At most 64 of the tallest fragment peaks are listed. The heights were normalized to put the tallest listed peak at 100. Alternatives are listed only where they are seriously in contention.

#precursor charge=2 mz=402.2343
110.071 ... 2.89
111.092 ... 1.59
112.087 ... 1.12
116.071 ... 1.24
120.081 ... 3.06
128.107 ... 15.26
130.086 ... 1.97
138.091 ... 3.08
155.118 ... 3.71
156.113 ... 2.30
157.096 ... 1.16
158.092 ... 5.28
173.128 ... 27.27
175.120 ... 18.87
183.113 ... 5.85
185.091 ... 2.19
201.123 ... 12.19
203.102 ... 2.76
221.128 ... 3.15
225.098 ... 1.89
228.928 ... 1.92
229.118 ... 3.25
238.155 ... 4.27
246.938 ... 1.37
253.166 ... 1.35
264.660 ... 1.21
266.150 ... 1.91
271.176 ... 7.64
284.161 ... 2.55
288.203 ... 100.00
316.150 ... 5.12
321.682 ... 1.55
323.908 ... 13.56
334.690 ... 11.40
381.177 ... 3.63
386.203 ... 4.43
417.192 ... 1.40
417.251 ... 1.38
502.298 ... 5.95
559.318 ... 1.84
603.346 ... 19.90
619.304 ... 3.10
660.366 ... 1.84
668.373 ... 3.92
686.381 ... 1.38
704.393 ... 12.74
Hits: {"VTTVDLR": "confident"}
Formula: C34H62N10O12; Calculated mass: 802.4549 Da; Precursor mass error: -1.0 ppm; Explained intensity: 71%; Bond coverage: 5 of 6; Neutral mass: 802.454 Da; Stretches of unproven order: V4-D5
Peaks accounted for: 288.203 (y2); 173.128 (a2); 603.346 (y5); 175.120 (y1); 704.393 (y6); 201.123 (b2); 271.176 (y2-NH3); 502.298 (y4); 183.113 (b2-H2O); 158.092 (y1-NH3); 316.150 (int TVD); 386.203 (y3-NH3); 229.118 (int DL); 203.102 (int TT); 284.161 (b3-H2O); 185.091 (int TT-H2O); 686.381 (y6-H2O); 112.087 (immonium R-NH3)

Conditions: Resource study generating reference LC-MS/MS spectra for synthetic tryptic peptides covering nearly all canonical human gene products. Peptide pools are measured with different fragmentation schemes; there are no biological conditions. The sample: run type: standard. The fragments were produced by HCD. The peptides are synthetic standards.